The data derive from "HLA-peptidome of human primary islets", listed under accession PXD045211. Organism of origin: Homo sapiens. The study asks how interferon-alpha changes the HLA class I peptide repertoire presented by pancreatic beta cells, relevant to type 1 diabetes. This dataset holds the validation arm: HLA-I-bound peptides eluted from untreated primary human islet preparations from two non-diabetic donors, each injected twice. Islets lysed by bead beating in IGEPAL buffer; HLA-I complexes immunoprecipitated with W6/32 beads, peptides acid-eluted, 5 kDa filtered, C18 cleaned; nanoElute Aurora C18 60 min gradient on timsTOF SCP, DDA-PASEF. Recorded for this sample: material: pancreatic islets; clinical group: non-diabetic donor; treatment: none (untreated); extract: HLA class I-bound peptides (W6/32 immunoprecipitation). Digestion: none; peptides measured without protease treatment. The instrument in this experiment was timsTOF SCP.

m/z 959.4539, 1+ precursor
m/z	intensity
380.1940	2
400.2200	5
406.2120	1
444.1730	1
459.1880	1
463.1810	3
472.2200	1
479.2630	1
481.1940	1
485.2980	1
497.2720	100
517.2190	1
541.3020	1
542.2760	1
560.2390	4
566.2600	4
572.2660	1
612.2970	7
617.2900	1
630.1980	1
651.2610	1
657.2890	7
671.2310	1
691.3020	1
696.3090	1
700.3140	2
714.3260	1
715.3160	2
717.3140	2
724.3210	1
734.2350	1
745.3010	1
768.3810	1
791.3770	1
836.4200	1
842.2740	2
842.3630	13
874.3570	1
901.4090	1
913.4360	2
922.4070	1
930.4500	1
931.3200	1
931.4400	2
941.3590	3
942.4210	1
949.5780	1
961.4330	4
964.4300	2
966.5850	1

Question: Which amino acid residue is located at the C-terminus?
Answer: V, valine.

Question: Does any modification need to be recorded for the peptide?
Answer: None.

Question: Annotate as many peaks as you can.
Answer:
497.2720 → y5
842.3630 → b8
657.2890 → b6
612.2970 → y6
400.2200 → y4
560.2390 → b5
463.1810 → b4
380.1940 → internal PPGQ
696.3090 → b7-H2O
942.4210 → prec-NH3
714.3260 → b7

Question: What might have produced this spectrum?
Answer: FEADPPGQV (prob. 0.99)